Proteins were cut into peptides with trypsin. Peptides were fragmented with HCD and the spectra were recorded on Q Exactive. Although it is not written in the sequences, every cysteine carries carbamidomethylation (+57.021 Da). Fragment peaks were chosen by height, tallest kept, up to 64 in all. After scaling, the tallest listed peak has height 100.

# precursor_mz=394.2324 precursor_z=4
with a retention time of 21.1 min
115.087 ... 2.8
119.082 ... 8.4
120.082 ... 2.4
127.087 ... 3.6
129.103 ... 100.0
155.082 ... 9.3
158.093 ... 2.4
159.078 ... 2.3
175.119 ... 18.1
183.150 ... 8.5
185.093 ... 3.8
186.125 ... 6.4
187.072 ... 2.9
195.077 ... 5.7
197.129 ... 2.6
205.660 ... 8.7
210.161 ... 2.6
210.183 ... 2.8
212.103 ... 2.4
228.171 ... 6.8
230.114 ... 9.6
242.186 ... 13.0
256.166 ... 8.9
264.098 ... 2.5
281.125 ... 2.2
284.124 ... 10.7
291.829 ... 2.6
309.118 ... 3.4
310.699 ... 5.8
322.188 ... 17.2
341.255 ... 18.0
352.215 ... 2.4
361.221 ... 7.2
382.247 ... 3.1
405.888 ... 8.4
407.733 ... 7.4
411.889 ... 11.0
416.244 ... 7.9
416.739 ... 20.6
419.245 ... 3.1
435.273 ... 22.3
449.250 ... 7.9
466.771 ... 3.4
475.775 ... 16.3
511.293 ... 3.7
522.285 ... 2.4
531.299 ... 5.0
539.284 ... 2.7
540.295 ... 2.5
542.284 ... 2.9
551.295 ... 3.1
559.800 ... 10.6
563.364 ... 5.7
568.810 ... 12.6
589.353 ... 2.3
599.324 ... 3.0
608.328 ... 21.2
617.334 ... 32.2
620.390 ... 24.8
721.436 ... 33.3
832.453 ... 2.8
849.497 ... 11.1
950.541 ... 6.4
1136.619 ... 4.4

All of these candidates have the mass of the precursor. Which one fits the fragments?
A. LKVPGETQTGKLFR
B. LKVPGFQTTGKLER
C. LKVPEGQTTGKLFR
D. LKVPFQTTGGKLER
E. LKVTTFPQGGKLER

A fits best.

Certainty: 99%
Identified fragments: 120.08: F immonium; 127.09: internal PG-CO; 155.08: internal PG; 158.09: y(1)-NH3; 159.08: internal TG; 175.12: y(1); 186.13: internal GK; 187.07: internal GE; 197.13: internal VP; 212.10: internal TQ-H2O; 228.17: internal KV; 230.11: internal TQ; 242.19: b(2); 284.12: internal PGE; 310.70: y(5)^2+; 322.19: y(2); 341.26: b(3); 352.22: y(6)-H2O^2+; 361.22: y(6)^2+; 382.25: internal KVPG; 411.89: y(11)^3+; 416.24: y(7)-H2O^2+; 416.74: y(7)-NH3^2+; 435.27: y(3); 466.77: y(8)-H2O^2+; 475.78: y(8)^2+; 531.30: y(9)-H2O^2+; 540.30: y(9)^2+; 559.80: y(10)-H2O^2+; 563.36: y(4); 568.81: y(10)^2+; 608.33: y(11)-H2O^2+; 617.33: y(11)^2+; 620.39: y(5); 721.44: y(6); 849.50: y(7); 950.54: y(8); 1136.62: y(10)